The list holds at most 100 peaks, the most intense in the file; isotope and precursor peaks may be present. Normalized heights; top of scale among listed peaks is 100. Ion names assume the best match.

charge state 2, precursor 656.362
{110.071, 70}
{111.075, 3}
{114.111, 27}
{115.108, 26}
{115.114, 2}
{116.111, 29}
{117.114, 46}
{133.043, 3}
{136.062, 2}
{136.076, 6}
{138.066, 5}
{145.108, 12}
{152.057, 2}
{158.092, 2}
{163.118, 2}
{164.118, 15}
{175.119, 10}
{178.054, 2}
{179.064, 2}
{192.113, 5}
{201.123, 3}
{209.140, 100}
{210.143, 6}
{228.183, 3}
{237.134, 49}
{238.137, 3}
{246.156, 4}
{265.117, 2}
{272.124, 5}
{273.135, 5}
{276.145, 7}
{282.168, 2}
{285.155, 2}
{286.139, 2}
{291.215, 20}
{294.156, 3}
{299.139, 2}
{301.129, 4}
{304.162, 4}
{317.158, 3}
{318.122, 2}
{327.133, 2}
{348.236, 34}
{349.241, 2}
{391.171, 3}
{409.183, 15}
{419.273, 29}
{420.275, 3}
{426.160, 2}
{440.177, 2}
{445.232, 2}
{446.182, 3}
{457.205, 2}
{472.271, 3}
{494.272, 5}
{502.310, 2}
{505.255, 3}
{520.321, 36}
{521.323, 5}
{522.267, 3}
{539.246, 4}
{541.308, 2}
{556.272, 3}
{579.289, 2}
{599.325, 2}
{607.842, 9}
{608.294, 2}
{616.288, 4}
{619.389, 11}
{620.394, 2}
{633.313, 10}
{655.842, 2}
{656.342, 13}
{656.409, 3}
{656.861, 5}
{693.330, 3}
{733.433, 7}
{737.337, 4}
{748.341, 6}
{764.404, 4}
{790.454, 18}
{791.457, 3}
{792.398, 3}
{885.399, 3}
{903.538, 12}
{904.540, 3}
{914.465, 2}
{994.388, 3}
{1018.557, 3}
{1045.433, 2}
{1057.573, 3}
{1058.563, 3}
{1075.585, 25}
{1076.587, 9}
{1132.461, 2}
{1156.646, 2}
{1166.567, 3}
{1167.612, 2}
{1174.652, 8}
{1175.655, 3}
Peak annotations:
y1 +K[iTRAQ4plex] 291.22
y2 +G 348.24
y3 +A 419.27
y4 +T 520.32
y5 +V 619.39
y6 +N 733.43
y7 +G 790.45
y8 +L 903.54
y9 +D 1018.56
y10 +G 1075.59
y11 +V 1174.65
b2 +HV 237.13
b3 +G 294.16
b4 +D 409.18
b5 +L 522.27
b6 +G 579.29
b7 +N 693.33
b8 +V 792.40
y4-H2O 502.31
y10-H2O 1057.57
y10-NH3 1058.56
y11-H2O 1156.65
b3-H2O 276.15
b4-H2O 391.17
a2 209.14
a5 494.27
a8 764.40
internal-VT 201.12
internal-VGD 272.12
internal-LGN 285.16
internal-GDL 286.14
H immonium 110.07
intact tag 145.11
reporter 114.11
reporter 115.11
reporter 115.11
reporter 116.11
reporter 117.11
H immonium isotope 111.08
a2 isotope 210.14
b2 isotope 238.14
y2 isotope 349.24
y3 isotope 420.28
y4 isotope 521.32
y5 isotope 620.39
y7 isotope 791.46
y8 isotope 904.54
y10 isotope 1076.59
y11 isotope 1175.66
Peptide: HVGDLGNVTAGK[iTRAQ4plex] 99%
Mods: an iTRAQ 4-plex tag on K12
Elemental formula: C53[13C]3H94N17[15N]O18
Calculated mass: 1310.7064 Da
Backbone bonds with an ion: 11 of 11
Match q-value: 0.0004
Protein's organism: Mus musculus
Observed mass: 1310.709 Da

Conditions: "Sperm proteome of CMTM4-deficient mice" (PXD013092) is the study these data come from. The sample is from Mus musculus. Sample conditions: material: sperm; itraq mix: Cmtm4 knockout and wild type. Digestion: trypsin. Acquisition was done on Q Exactive.